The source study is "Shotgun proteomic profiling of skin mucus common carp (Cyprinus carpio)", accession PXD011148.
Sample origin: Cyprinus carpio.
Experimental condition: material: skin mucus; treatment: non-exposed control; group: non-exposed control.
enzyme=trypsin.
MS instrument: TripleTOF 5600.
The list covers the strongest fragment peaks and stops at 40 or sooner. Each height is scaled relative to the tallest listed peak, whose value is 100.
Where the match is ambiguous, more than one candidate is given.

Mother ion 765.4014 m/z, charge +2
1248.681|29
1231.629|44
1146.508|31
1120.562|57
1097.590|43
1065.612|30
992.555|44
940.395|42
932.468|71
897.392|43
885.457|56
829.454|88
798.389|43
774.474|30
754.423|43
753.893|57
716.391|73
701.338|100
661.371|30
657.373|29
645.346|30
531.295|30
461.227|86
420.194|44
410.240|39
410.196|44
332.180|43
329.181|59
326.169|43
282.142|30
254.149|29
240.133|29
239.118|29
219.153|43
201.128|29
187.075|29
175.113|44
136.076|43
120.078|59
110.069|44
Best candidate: (-17.03)-QAVQQYLAAIDQAK
Est. probability: 99%
Modifications: cyclisation to pyroglutamate on the N-terminus
Explained intensity: 37%
Backbone bonds with an ion: 7 of 13
Fragment matches: Y immonium (136.076) | a_3 (254.149) | b_3 (282.142) | y_3-NH3 (329.181) | b_4 (410.196) | y_4 (461.227) | y_6 (645.346) | b_6 (701.338) | y_7 (716.391) | b_8 (885.457) | y_9 (992.555) | y_11-NH3 (1231.629) | y_11 (1248.681)